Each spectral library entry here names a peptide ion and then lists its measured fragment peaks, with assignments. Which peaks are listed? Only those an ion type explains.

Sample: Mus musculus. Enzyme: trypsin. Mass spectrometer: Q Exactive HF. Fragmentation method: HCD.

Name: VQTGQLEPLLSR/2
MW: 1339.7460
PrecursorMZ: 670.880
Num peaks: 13
175.119 290 y1
211.108 426 b2-NH3
228.134 817 b2
262.151 182 y2
287.134 189 int(QTG)
301.186 290 a3
329.182 122 b3
585.371 999 y5
612.339 124 y11-H2O++
714.417 351 y6
827.498 453 y7
1012.579 420 y9
1113.625 976 y10
Match confidence: almost certain

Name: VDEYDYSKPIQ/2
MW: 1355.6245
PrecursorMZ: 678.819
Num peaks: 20
129.066 74 y1-H2O
130.050 367 y1-NH3
136.076 699 imm Y
147.076 684 y1
187.108 475 a2
215.103 999 b2
243.134 386 y2-NH3
260.161 129 y2
316.150 72 a3
344.146 369 b3
357.213 677 y3
390.130 127 int(DEY-H2O)
408.140 135 int(DEY)
442.161 70 int(YDY)
485.310 183 y4
523.169 76 int(DEYD)
572.341 257 y5
735.403 189 y6
850.429 208 y7
1013.496 99 y8
Match confidence: almost certain